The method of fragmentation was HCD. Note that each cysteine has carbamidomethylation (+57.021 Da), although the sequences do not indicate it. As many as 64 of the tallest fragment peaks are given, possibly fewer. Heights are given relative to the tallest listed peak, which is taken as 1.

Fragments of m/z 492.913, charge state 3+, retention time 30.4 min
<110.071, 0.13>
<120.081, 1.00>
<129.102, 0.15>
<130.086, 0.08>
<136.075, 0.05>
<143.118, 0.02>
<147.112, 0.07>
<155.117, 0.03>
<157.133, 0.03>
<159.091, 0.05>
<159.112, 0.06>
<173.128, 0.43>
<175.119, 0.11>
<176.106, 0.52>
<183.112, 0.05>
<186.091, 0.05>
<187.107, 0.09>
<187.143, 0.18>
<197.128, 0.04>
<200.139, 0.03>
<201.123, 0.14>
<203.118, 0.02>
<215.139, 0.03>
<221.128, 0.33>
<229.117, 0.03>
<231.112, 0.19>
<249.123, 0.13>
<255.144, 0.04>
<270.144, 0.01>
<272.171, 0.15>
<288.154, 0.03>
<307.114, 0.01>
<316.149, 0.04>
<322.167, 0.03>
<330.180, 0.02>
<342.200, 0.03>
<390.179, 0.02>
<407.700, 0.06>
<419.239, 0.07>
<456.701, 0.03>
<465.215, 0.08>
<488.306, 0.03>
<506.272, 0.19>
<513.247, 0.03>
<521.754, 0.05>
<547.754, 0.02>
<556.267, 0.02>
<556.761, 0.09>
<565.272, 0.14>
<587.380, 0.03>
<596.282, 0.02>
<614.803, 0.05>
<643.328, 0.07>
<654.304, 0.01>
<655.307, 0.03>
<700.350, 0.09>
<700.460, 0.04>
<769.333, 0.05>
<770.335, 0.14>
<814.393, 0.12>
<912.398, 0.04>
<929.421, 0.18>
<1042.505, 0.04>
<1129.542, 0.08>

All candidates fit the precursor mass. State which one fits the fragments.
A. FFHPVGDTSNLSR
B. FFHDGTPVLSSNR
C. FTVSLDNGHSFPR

C = FTVSLDNGHSFPR. The b and y ions that match come to 1 for A, 1 for B and 17 for C.

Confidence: 0.99
Peak identities:
110.07	Imm-H
120.08	Imm-F
159.11	int(VS-CO)
173.13	int(TV-CO)
175.12	y1
183.11	int(TV-H2O)
187.11	int(VS)
201.12	int(TV)
221.13	a2
229.12	int(LD)
231.11	b2-H2O
249.12	b2
255.14	y2-NH3
270.14	int(TVS-H2O)
272.17	y2
288.15	int(TVS)
316.15	int(SLD)
322.17	y5++
330.18	b3-H2O
407.70	y7++
419.24	y3
456.70	y8-NH3++
465.22	y8++
506.27	y4
513.25	y9-NH3++
521.75	y9++
556.27	y10-H2O++
556.76	y10-NH3++
565.27	y10++
614.80	y11++
643.33	y5
700.35	y6
814.39	y7
912.40	y8-NH3
929.42	y8
1042.51	y9
1129.54	y10